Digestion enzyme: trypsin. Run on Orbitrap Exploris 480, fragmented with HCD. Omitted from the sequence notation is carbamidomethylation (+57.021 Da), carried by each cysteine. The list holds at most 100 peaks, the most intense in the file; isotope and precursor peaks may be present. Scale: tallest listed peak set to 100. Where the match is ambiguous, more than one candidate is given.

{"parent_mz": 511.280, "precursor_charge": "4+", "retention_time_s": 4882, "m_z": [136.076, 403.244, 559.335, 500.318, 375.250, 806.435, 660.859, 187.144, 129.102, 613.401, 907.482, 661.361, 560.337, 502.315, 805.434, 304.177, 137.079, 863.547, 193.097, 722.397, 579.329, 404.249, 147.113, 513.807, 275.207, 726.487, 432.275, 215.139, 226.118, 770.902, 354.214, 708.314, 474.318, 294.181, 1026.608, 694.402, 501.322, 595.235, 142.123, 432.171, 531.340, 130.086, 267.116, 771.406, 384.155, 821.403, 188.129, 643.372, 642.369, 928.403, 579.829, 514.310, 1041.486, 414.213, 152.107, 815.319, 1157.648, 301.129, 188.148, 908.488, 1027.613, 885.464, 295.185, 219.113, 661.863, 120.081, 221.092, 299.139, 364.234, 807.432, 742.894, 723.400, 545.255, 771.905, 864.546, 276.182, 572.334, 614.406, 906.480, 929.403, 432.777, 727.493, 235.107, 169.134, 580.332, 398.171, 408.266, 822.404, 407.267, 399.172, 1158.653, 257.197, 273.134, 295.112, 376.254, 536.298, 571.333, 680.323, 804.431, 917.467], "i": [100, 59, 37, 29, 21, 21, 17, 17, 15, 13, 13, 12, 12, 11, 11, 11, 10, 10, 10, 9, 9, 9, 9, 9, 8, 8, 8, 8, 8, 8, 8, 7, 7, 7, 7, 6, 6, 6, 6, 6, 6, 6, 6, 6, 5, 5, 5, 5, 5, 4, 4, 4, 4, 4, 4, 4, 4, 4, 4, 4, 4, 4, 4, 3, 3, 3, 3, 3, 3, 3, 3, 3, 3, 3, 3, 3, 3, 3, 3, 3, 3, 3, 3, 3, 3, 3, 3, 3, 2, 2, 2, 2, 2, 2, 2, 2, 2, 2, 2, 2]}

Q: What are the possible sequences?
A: RFVVGYYMYHILPQKK
Certainty: almost certain, 99%

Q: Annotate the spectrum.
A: y1 +K 147.113; y2 +K 275.207; y4 +PQ 500.318; y5 +L 613.401; y6 +I 726.487; y7 +H 863.547; y7 2+ 432.275; y8 +Y 1026.608; y8 2+ 513.807; y9 +M 1157.648; y9 2+ 579.329; y10 2+ +Y 660.859; y12 2+ +GY 770.902; b2 +RF 304.177; b3 +V 403.244; b4 +V 502.315; b5 +G 559.335; b6 +Y 722.397; b7 +Y 885.464; y1-H2O 129.102; y1-NH3 130.086; y2-H2O 257.197; a2 276.182; a3 375.250; a4 474.318; a5 531.340; a6 694.402; int(GY-CO) 193.097; int(GY) 221.092; int(PQ) 226.118; int(YM-CO) 267.116; int(YH-CO) 273.134; int(YM) 295.112; int(YH) 301.129; int(PQK) 354.214; int(HIL) 364.234; int(GYY) 384.155; int(YHI) 414.213; int(MYH) 432.171; int(MYHI) 545.255; int(YMYH) 595.235; F immonium 120.081; Y immonium 136.076; Y immonium isotope 137.079; a3 isotope 376.254; b3 isotope 404.249; y7 2+ isotope 432.777; y4 isotope 501.322; y8 2+ isotope 514.310; b5 isotope 560.337; y9 2+ isotope 579.829; y9 2+ 2nd isotope 580.332; y5 isotope 614.406; y10 2+ isotope 661.361; y10 2+ 2nd isotope 661.863; b6 isotope 723.400; y6 isotope 727.493; y12 2+ isotope 771.406; y12 2+ 2nd isotope 771.905; y7 isotope 864.546; y8 isotope 1027.613; y9 isotope 1158.653